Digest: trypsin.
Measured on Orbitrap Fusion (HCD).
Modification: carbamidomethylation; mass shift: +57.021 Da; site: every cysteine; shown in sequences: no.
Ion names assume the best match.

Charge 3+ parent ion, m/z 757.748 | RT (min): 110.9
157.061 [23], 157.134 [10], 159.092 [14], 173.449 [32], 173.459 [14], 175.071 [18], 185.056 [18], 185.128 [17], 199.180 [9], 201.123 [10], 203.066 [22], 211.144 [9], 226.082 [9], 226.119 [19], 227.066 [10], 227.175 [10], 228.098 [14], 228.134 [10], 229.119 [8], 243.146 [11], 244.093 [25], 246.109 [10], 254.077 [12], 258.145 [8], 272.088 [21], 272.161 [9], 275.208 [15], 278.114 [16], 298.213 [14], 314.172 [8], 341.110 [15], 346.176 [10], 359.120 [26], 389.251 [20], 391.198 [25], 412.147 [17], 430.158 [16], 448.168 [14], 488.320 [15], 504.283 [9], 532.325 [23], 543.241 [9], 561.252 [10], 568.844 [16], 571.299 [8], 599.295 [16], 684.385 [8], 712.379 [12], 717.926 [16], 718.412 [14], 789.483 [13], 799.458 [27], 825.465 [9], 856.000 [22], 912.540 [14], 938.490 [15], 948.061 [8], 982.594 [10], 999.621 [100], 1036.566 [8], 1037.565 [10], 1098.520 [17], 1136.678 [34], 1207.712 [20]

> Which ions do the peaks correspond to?
int AL-CO 157.134
a2 175.071
b2-H2O 185.056
int AL 185.128
int LL-CO 199.180
int SI 201.123
b2 203.066
int PI 211.144
int LL 227.175
int SSA-H2O 228.098
int NL 228.134
int NK 243.146
int SSA 246.109
b3-H2O 272.088
int SAL 272.161
y2 275.208
int YN 278.114
int ALL 298.213
b4-H2O 359.120
y3 389.251
int LYN 391.198
b5-H2O 430.158
b5 448.168
y4 488.320
int LLYN 504.283
b6-H2O 543.241
b6 561.252
y10++ 568.844
y13++ 717.926
y7 789.483
y14++ 799.458
y15++ 856.000
y16++ 912.540
y17++ 948.061
y9-NH3 982.594
y9 999.621
y10 1136.678
y11 1207.712

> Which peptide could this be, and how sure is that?
1. N[+0.9840]SSSALLYNLAHPITSIVNKK, 0.99

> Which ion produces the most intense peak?
That's y9 at m/z 999.621, in other words the last 9 residues (PITSIVNKK), charge 1+.

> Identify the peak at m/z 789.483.
It is y7 at m/z 789.483: the last 7 residues (TSIVNKK), charge 1+.

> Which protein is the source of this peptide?
ABC transporter, substrate-binding protein, family 5 (HMPREF0397_0075, D5RA40), residues 146 to 166.

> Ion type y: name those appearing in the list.
y2, y3, y4, y7, y9, y10, y11, y13, y14, y15, y16 and y17.